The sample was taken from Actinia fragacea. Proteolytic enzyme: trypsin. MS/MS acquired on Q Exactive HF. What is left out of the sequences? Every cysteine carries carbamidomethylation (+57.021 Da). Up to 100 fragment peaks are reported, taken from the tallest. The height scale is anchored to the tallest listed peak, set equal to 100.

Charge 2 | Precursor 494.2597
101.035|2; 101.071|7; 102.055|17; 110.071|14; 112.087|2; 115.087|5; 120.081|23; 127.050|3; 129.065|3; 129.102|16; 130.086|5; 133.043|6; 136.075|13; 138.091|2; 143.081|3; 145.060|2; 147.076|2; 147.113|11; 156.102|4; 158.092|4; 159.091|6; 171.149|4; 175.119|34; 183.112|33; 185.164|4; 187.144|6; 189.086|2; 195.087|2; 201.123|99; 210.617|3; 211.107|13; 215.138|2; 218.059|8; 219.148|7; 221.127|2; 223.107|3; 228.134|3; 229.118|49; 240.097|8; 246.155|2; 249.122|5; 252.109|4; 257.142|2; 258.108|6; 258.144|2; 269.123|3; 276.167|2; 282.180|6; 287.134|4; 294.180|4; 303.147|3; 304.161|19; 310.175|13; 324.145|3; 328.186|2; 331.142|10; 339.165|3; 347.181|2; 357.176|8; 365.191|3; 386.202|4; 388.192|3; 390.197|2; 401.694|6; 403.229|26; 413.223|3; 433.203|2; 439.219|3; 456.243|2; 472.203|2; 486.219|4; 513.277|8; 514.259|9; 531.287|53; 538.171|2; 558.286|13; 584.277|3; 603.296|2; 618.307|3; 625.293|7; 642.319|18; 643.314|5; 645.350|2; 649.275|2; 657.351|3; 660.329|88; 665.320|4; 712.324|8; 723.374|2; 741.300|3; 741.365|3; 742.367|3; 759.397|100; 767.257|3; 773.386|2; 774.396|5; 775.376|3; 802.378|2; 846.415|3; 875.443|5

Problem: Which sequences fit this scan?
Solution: EVVEQVER
Probability correct: 0.99

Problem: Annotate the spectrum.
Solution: immonium Q at 101.071; a1 at 102.055; immonium R-17 at 112.087; y1-17 at 158.092; y1 at 175.119; a2 at 201.123; b2-18 at 211.107; internal QV at 228.134; b2 at 229.118; internal EQ-18 at 240.097; y4-18^2 at 257.142; internal EQ at 258.108; y2-17 at 287.134; y2 at 304.161; b3-18 at 310.175; b3 at 328.186; internal VEQ-18 at 339.165; internal VEQ at 357.176; y3-17 at 386.202; y3 at 403.229; b4-18 at 439.219; internal VVEQ at 456.243; internal EQVE at 486.219; y4-18 at 513.277; y4-17 at 514.259; y4 at 531.287; y5-18 at 642.319; y5 at 660.329; y6-17 at 742.367; y6 at 759.397

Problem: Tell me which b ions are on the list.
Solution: b2 and b3.